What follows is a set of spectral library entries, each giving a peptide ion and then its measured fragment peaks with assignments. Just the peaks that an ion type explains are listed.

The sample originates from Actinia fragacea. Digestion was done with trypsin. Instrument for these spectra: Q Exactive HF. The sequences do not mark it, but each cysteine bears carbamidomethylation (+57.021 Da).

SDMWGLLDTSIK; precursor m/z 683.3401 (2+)
104.053	66	M immonium
129.102	16	y1-H2O
147.112	13	y1
159.091	62	W immonium
175.070	10	a2
203.066	19	b2
260.196	8	y2
334.105	11	b3
347.228	11	y3
448.275	22	y4
508.272	9	y9-NH3(2+)
520.183	10	b4
563.302	12	y5
676.387	31	y6
789.465	17	y7
846.490	100	y8
1032.568	49	y9
1163.610	9	y10
Estimated probability: 99%

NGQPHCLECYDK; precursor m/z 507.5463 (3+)
101.071	27	Q immonium
102.055	13	E immonium
110.071	61	H immonium
129.102	100	y1-H2O
130.086	33	y1-NH3
133.043	21	C(cam) immonium
136.076	40	Y immonium
144.076	13	a2
147.112	55	y1
155.045	13	b2-NH3
172.071	19	b2
244.129	10	y2-H2O
262.139	21	y2
300.130	9	b3
395.149	9	PHC internal
403.164	9	CLE internal
425.202	16	y3
439.127	8	CYD internal
562.727	62	y8(2+)
585.230	29	y4
602.249	8	y9-H2O(2+)
611.252	66	y9(2+)
666.768	10	y10-NH3(2+)
696.264	11	y5-H2O
714.277	17	y5
827.355	17	y6
987.388	62	y7
1124.442	12	y8
Estimated probability: 99%

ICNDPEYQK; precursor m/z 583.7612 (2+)
101.071	14	Q immonium
102.055	14	E immonium
129.102	100	y1-H2O
130.086	24	y1-NH3
133.043	29	C(cam) immonium
136.075	41	Y immonium
147.112	52	y1
274.121	20	b2
275.171	16	y2
390.105	26	CND internal
438.233	32	y3
518.220	16	PEYQ internal
567.274	15	y4
664.330	94	y5
893.395	25	y7
1053.428	17	y8
Estimated probability: 99%